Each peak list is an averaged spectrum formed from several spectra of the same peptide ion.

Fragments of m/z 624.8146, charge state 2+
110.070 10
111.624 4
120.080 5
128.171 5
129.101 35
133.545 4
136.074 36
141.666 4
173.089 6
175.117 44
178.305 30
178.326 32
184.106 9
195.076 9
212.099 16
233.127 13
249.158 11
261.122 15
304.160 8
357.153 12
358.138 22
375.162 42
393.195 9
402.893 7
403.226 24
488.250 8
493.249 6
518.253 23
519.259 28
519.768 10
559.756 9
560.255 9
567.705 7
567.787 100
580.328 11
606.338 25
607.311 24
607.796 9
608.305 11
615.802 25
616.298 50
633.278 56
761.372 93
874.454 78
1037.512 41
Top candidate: NPYLKDDVER
Assignment confidence: high, 99%
Chemical formula: C54H85N15O19
Calculated mass: 1247.6146 Da
Bonds covered: 9 of 9
Protein match: Mannitol-1-phosphate 5-dehydrogenase (mtlD, P09424)
Position in protein: 283-292
Taxon: Escherichia coli
Peak assignments: 136.074 is Y immonium; 175.117 is y1+; 184.106 is a2+; 195.076 is b2-NH3+; 212.099 is b2+; 233.127 is int. PY-CO; 261.122 is int. PY; 304.160 is y2+; 357.153 is b3-H2O+; 358.138 is b3-NH3+; 375.162 is b3+; 403.226 is y3+; 488.250 is b4+; 518.253 is y4+; 519.259 is y8++; 519.768 is y8++ isotope; 567.787 is y9++; 615.802 is precursor-H2O++; 616.298 is precursor-NH3++; 633.278 is y5+; 761.372 is y6+; 874.454 is y7+; 1037.512 is y8+

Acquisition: Derived from Escherichia coli. Peptides were fragmented with HCD.